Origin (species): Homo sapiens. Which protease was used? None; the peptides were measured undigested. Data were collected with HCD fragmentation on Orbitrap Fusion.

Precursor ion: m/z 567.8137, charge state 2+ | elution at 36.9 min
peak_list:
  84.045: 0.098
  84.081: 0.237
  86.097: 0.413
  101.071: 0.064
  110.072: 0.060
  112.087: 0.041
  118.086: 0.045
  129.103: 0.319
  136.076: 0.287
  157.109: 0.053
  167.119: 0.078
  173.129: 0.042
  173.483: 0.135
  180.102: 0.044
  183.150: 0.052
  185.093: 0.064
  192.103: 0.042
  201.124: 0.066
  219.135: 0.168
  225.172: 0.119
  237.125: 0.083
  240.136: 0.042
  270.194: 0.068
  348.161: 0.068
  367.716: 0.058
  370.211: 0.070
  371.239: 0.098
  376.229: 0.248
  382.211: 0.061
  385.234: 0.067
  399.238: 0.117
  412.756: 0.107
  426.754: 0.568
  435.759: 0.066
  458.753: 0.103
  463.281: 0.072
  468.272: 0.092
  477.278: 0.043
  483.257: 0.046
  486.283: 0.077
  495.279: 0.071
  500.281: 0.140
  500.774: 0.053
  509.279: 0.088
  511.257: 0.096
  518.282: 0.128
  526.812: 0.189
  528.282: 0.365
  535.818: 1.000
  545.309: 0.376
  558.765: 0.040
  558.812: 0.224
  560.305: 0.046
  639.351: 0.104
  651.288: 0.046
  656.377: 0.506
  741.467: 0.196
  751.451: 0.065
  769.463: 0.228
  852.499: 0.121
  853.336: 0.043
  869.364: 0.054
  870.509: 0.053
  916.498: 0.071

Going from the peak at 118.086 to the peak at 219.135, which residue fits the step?
The gap amounts to 101.049; the matching residue is threonine (T) at residue mass 101.048.

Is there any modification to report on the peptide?
Yes, namely oxidation on M7.

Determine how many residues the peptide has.
9 amino acid residues.

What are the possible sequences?
RLEEKLM[Oxidation]TV
Estimated confidence: 0.99

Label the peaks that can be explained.
ion	m/z
y1	118.086
y2	219.135
b2	270.194
b3	399.238
b4	528.282
b5	656.377
b6	769.463
b6^2+	385.234
b7	916.498
b7^2+	458.753
b8^2+	509.279
y2-H2O	201.124
y3-H2O	348.161
b3-NH3	382.211
b4-NH3	511.257
b5-NH3	639.351
b6-H2O	751.451
b6-H2O^2+	376.229
b7-CH4SO	852.499
a3	371.239
a6	741.467
p-CH4SO^2+	535.818
p-H2O^2+	558.812
imm(E-H2O)	84.045
imm(K-NH3)	84.081
imm(L/I)	86.097
imm(R-NH3)	112.087

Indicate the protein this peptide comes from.
1-phosphatidylinositol 4,5-bisphosphate phosphodiesterase beta-3 (PLCB3, Q01970), residues 98 to 106.

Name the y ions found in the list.
y1 and y2.